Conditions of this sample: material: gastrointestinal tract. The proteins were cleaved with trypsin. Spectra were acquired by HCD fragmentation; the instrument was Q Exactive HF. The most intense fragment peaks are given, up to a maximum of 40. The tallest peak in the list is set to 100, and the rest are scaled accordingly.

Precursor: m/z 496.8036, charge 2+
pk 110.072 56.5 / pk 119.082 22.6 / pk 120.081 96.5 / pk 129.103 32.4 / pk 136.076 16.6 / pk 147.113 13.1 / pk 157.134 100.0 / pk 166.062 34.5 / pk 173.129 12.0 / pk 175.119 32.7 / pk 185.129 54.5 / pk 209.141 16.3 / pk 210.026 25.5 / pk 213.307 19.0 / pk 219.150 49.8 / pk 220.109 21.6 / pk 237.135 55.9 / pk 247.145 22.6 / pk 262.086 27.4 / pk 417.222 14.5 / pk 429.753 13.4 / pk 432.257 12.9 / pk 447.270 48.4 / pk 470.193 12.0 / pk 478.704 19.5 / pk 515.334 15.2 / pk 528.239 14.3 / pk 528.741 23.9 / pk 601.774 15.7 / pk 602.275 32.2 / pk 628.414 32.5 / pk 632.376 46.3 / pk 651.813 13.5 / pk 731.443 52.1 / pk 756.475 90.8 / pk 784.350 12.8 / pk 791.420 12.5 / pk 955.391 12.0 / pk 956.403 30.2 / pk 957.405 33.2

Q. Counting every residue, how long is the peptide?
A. It contains 8 residues.

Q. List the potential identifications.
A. VHQILNLR, probability 99%

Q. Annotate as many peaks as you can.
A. {"110.072": "H immonium", "175.119": "y1", "209.141": "a2", "237.135": "b2", "447.270": "y7++", "515.334": "y4", "628.414": "y5", "756.475": "y6"}

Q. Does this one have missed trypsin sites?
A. No missed cleavages.

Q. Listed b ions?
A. b2.

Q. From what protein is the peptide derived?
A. Beta-catenin-like protein 1 isoform X1 (ctnnbl1, A0AC58IJ71), residues 515 to 522.